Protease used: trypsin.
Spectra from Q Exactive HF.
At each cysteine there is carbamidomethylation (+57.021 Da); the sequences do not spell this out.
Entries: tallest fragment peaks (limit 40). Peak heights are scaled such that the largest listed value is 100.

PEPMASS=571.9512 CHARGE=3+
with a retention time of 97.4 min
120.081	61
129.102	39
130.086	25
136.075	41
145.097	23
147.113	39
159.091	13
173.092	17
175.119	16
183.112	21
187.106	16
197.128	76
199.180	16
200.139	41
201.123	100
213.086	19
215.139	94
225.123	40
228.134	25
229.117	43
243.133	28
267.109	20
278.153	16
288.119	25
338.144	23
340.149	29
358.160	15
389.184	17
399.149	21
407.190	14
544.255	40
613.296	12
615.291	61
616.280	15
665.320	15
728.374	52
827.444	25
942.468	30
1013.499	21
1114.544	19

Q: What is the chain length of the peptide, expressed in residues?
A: 15 residues.

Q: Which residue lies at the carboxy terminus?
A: Lysine (K).

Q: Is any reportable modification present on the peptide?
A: No, none.

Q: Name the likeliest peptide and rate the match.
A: ELDLETADVIAHEMK [99%]

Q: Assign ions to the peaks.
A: 129.10 = y1-18; 130.09 = y1-17; 145.10 = internal TA-28; 147.11 = y1; 173.09 = internal TA; 201.12 = internal LD-28; 215.14 = a2; 225.12 = b2-18; 229.12 = internal LD; 243.13 = b2; 267.11 = internal HE; 278.15 = y2; 288.12 = internal TAD; 338.14 = internal AHE; 340.15 = b3-18; 358.16 = b3; 389.18 = y3-18; 544.26 = y4; 613.30 = y11-18^2; 615.29 = y5; 728.37 = y6; 827.44 = y7; 942.47 = y8; 1013.50 = y9; 1114.54 = y10

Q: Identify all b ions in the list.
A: b2 and b3.